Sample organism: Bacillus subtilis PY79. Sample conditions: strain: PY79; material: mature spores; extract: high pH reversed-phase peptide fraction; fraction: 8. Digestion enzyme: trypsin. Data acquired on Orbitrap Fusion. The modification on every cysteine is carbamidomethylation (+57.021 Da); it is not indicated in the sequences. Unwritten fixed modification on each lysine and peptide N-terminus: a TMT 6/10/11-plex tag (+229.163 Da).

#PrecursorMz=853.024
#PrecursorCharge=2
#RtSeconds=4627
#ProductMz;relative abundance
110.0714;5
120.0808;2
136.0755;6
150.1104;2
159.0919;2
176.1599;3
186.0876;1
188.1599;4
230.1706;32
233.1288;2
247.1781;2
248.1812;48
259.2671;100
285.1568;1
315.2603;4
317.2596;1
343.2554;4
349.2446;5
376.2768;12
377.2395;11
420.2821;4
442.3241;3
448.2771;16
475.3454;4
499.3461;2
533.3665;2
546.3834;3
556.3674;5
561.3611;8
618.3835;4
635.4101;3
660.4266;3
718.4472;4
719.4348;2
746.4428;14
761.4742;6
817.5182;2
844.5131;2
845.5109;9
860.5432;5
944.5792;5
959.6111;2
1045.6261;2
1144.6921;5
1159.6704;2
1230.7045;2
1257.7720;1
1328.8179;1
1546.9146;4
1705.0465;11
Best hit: FAIGQVVTNAVK (99%)
Calculated mass: 1704.0340 Da
Explained intensity: 47%
Backbone bonds with an ion: 11 of 11
Protein: Sensor histidine kinase YxdK (yxdK, P42422)
Protein positions: 220-231
Species: Bacillus subtilis
Observed mass: 1704.033 Da
Order taken from the database: none
Fragment ions: y1 376.2768 | y2 475.3454 | y3 546.3834 | y4 660.4266 | y5 761.4742 | y6 860.5432 | y7 959.6111 | y9 1144.6921 | y10 1257.7720 | y11 1328.8179 | b1 377.2395 | b2 448.2771 | b3 561.3611 | b4 618.3835 | b5 746.4428 | b6 845.5109 | b7 944.5792 | b8 1045.6261 | b9 1159.6704 | b10 1230.7045 | a1 349.2446 | a2 420.2821 | a3 533.3665 | a5 718.4472 | a6 817.5182 | precursor-NH3++ 844.5131 | precursor 1705.0465 | GQV internal 285.1568 | imm(F) 120.0808 | tag ion 230.1706